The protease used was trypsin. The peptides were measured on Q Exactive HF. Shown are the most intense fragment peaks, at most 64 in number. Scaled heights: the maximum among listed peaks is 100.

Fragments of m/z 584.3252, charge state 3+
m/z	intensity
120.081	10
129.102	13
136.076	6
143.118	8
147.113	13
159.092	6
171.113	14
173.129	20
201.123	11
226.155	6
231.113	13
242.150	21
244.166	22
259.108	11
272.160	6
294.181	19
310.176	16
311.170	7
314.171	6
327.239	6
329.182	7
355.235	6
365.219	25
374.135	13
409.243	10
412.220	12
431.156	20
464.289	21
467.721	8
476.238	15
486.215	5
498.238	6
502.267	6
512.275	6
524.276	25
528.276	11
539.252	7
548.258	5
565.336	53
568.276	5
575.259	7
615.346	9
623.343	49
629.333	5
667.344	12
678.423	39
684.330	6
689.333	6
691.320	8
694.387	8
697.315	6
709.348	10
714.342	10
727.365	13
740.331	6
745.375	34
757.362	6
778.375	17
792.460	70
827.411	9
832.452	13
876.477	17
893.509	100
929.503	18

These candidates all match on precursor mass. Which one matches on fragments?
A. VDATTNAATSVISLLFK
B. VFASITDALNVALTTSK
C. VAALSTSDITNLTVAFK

C, VAALSTSDITNLTVAFK.

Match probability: 0.99
Fragment ions:
| m/z | ion |
|---|---|
| 147.11 | y1 |
| 294.18 | y2 |
| 365.22 | y3 |
| 464.29 | y4 |
| 565.34 | y5 |
| 678.42 | y6 |
| 792.46 | y7 |
| 893.51 | y8 |
| 171.11 | b2 |
| 242.15 | b3 |
| 355.24 | b4 |
| 745.38 | b8 |
| 129.10 | y1-H2O |
| 876.48 | y8-NH3 |
| 727.37 | b8-H2O |
| 143.12 | a2 |
| 327.24 | a4 |
| 173.13 | int(LS-CO) |
| 201.12 | int(LS) |
| 272.16 | int(ALS) |
| 311.17 | int(ITN-H2O) |
| 329.18 | int(ITN) |
| 120.08 | immonium F |